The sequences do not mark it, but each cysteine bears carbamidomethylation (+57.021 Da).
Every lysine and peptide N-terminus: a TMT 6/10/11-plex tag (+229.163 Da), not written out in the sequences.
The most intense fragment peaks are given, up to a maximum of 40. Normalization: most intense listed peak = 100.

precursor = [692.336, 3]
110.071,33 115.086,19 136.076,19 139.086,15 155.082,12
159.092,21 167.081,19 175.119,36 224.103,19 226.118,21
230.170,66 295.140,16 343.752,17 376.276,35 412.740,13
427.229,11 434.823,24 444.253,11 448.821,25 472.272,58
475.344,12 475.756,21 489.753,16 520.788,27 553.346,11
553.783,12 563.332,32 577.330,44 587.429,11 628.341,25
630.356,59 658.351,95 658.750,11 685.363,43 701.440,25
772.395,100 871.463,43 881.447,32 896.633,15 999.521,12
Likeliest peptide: AGNWPGS(ph)PQVSGPSPATR
Confidence: secure
Mods: phosphorylation on S7
Formula: C84[13C]4H137N25[15N]O30P
Theoretical neutral mass: 2073.9836 Da
Share of listed intensity explained: 57%
Backbone bonds with an ion: 9 of 17
Observed mass: 2073.986 Da
Stretches of unproven order: A1-N3, P5-P8, P13-S14, P15-T17
Marked peaks: {"y8": 772.395, "b4": 658.351, "cleaved tag": 230.170, "a4": 630.356, "b3": 472.272, "y7": 685.363, "y9": 871.463, "y1": 175.119, "b7-H3PO4": 881.447, "y6": 628.341, "immonium W": 159.092, "internal PQ": 226.118, "y10": 999.521, "internal PG": 155.082, "y4-NH3": 427.229, "y4": 444.253}

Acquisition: This sample is of Rattus norvegicus origin. Experimental condition: strain: INS-1E; material: cell lysate; medium: Krebs-Ringer bicarbonate HEPES buffer; extract: TiO2 phosphopeptide-enriched; multiplexed conditions: high glucose 16.7 mM and low glucose 2.5 mM at 5, 30 and 60 min. Enzymatic digestion was performed using trypsin. Acquisition was done on LTQ Orbitrap Elite.